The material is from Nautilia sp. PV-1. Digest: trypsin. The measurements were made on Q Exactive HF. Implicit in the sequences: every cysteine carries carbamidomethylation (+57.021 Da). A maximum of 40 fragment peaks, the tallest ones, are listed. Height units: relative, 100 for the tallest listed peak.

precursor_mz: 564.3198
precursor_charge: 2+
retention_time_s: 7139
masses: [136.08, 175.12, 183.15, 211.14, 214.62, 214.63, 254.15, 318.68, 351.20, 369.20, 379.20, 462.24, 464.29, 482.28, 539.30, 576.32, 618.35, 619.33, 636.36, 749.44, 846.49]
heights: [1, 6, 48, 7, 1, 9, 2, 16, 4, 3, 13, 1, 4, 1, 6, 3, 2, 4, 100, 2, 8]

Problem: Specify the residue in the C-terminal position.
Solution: R, arginine.

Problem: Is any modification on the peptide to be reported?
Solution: Yes. To be listed: cyclisation to pyroglutamate on the N-terminus.

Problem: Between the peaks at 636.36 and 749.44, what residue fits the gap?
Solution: The difference is 113.08, which corresponds to leucine or isoleucine (L/I), residue mass 113.08.

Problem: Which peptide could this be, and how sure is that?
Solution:
#1 [Gln->pyro-Glu]-QGIPIPGIGHR | 99%

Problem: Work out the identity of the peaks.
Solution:
- y1, 175.12
- internal-IP-CO, 183.15
- internal-IP, 211.14
- a3, 254.15
- y6 2+, 318.68
- a4, 351.20
- y3, 369.20
- b4, 379.20
- internal-PGIGH, 462.24
- y4, 482.28
- y5, 539.30
- y6-NH3, 619.33
- y6, 636.36
- y7, 749.44
- y8, 846.49

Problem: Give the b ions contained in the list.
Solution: b4.

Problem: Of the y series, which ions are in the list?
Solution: y1, y3, y4, y5, y6, y7 and y8.

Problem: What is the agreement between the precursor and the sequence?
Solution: Error in ppm: +0.3 (calculated m/z 564.3196).